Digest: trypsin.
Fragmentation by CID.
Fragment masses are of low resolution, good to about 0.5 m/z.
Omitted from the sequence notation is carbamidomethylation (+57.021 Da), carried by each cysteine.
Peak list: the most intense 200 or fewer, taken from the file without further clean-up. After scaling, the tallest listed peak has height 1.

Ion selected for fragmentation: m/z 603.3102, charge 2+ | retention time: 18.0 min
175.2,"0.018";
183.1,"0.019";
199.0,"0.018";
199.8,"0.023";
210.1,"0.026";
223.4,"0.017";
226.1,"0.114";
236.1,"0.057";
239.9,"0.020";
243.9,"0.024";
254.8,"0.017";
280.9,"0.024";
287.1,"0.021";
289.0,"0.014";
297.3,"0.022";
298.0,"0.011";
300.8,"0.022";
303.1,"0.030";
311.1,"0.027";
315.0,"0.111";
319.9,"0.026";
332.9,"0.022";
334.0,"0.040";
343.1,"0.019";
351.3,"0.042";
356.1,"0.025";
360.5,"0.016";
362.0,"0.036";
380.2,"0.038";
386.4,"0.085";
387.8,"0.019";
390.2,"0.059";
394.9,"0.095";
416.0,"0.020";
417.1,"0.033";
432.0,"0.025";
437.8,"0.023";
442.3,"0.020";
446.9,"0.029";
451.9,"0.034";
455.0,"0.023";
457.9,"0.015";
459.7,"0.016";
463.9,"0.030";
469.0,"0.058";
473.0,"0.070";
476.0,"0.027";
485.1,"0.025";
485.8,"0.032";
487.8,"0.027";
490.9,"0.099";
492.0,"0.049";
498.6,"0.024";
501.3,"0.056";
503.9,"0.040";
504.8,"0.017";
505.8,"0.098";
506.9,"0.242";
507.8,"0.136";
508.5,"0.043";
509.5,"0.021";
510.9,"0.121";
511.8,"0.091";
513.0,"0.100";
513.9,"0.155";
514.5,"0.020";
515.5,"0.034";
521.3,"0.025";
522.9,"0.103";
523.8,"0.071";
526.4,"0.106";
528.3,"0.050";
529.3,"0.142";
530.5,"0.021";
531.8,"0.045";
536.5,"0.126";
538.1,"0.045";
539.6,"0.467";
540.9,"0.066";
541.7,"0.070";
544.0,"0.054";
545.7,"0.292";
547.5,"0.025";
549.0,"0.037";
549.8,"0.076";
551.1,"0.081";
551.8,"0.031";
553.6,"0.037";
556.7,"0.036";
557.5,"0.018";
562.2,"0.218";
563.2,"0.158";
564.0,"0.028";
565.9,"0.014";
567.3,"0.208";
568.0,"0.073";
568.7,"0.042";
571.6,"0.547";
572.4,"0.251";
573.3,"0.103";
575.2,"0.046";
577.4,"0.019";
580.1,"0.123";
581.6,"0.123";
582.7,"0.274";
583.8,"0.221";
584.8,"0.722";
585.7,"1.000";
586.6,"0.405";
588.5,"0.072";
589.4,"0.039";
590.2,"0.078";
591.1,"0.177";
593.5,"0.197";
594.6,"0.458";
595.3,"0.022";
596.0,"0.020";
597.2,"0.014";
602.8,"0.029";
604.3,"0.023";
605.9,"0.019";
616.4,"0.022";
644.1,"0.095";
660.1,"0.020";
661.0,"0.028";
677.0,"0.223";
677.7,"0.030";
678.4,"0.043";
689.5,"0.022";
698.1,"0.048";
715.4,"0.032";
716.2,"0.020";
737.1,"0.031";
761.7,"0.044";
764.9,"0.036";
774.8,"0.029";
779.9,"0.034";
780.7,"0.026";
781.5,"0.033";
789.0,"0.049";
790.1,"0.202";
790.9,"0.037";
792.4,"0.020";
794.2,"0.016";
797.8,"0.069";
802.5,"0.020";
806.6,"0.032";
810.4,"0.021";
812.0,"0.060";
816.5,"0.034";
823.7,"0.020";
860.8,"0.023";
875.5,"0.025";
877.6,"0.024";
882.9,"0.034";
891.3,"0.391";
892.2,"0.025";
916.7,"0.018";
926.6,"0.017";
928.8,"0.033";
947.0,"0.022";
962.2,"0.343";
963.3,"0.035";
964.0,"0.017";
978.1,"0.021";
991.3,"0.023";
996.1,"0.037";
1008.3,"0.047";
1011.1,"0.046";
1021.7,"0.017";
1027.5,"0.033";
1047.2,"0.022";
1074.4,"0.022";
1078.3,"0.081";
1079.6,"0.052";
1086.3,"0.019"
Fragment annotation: 390.2 = y_3 +TNR | 490.9 = y_4 +T | 562.2 = y_5 +A | 677.0 = y_6 +D | 790.1 = y_7 +L | 891.3 = y_8 +T | 962.2 = y_9 +A | 545.7 = y_10 2+ +K | 243.9 = b_2 +DK | 315.0 = b_3 +A | 644.1 = b_6 +TLD | 226.1 = b_2-H2O | 698.1 = b_7-NH3 | 790.9 = y_7 M+1 | 892.2 = y_8 M+1 | 963.3 = y_9 M+1
Ranked matches:
- DKATLDATTNR: confident
Modifications: none | Formula: C48H84N16O20 | Monoisotopic mass: 1204.6048 Da | Intensity explained: 17% | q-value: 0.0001 | Precursor neutral mass: 1204.606 Da | Stretches of unproven order: T9-R11